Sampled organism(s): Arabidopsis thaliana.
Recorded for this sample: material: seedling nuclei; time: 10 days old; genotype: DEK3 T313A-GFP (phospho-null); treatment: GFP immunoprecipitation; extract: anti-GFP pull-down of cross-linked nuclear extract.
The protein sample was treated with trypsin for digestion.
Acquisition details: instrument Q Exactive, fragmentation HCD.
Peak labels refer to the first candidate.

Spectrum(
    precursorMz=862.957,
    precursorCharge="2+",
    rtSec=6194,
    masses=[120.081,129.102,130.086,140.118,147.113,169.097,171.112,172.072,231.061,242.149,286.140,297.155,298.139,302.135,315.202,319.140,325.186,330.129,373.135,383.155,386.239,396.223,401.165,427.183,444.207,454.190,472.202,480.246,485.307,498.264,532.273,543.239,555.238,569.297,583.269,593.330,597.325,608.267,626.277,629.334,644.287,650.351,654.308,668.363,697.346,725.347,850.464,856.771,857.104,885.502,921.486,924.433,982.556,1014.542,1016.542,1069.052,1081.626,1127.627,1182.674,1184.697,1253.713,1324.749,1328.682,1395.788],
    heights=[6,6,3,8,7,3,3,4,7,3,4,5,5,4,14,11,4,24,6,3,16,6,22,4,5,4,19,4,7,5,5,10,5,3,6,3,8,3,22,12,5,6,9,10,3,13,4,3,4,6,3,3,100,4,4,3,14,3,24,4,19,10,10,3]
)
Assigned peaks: [(129.102, "y1-H2O"), (130.086, "y1-NH3"), (147.113, "y1"), (169.097, "internal PA"), (171.112, "internal VA"), (231.061, "b2"), (242.149, "internal VAA"), (286.140, "internal DVA"), (298.139, "internal PAE"), (302.135, "a3"), (315.202, "y3"), (330.129, "b3"), (383.155, "b4-H2O"), (386.239, "y4"), (401.165, "b4"), (444.207, "a5"), (454.190, "b5-H2O"), (472.202, "b5"), (485.307, "y5"), (543.239, "b6"), (597.325, "internal PAETVV"), (626.277, "b7-H2O"), (644.287, "b7"), (725.347, "b8-H2O"), (885.502, "y9"), (982.556, "y10"), (1081.626, "y11"), (1182.674, "y12"), (1253.713, "y13"), (1324.749, "y14"), (1395.788, "y15")]
Peptide candidates:
#1 DDVAAATVPAETVVAPAK (very high, 99%)
Theoretical neutral mass: 1723.8992 Da
Intensity explained: 69%
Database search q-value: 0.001
Observed mass: 1723.899 Da
Residues the ladder does not order: A10-V13, P16-A17